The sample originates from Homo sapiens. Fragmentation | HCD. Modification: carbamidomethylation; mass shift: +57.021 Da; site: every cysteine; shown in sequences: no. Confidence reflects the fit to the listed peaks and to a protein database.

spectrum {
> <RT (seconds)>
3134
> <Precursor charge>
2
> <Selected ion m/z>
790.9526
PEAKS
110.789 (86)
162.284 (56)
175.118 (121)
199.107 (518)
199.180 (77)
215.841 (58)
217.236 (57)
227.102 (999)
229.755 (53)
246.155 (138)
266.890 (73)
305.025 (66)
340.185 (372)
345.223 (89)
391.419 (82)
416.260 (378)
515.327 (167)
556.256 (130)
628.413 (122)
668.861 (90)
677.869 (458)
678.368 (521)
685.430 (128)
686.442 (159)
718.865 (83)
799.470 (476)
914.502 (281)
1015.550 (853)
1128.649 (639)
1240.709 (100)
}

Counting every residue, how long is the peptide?
Its length is 15 residues.

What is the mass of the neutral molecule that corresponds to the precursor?
Result 1579.891 Da; calc: (m/z − 1.00728) × 2.

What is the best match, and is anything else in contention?
LLPELTDNGLVAVAR [almost certain]

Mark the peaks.
175.118 y1, 199.107 int. PE-CO, 199.180 a2, 227.102 int. PE, 246.155 y2, 340.185 int. LPE, 345.223 y3, 416.260 y4, 515.327 y5, 556.256 int. PELTD, 628.413 y6, 668.861 y13-H2O++, 677.869 y13++, 678.368 y13++ isotope, 685.430 y7, 799.470 y8, 914.502 y9, 1015.550 y10

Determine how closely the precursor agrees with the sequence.
The error is -1.7 ppm relative to the theoretical m/z of 790.9540.